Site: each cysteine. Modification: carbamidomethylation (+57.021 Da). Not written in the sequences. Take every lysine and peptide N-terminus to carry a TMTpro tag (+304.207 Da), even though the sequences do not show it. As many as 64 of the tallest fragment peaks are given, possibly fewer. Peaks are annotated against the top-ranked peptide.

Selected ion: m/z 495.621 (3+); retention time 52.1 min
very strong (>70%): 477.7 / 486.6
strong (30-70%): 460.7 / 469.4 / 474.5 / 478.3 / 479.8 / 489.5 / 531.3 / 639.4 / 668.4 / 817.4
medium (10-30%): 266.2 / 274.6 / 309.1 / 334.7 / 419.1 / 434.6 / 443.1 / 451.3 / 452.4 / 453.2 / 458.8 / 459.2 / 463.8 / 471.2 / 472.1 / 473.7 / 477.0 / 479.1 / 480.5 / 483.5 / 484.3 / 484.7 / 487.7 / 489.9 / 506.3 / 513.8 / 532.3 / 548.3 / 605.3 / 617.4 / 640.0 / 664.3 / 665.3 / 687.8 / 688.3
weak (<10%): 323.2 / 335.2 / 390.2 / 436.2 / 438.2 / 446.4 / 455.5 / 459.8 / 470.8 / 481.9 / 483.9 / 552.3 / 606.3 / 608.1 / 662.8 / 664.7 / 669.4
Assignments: 266.2 y5 2+, 334.7 y6 2+, 434.6 y8 2+, 474.5 y4, 477.7 b6 2+, 489.5 b2, 506.3 b7 2+, 531.3 y5, 532.3 y5 13C, 617.4 b3, 668.4 y6, 669.4 y6 13C, 688.3 b4, 817.4 b5
Best hit: ALQAEHGLSVR
Probability: 99%
Intensity explained: 32%
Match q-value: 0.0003
From protein: Transcriptional regulator, MarR family (KY5_4027, A0A291QC67)
Protein positions: 32-42
Species: Streptomyces formicae

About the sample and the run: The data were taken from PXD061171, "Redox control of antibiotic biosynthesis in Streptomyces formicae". In terms of species, the sample is from Streptomyces formicae. The proteins had been digested by trypsin. Acquired on Orbitrap Eclipse with CID. MS2 resolution: low (0.5 m/z tolerance).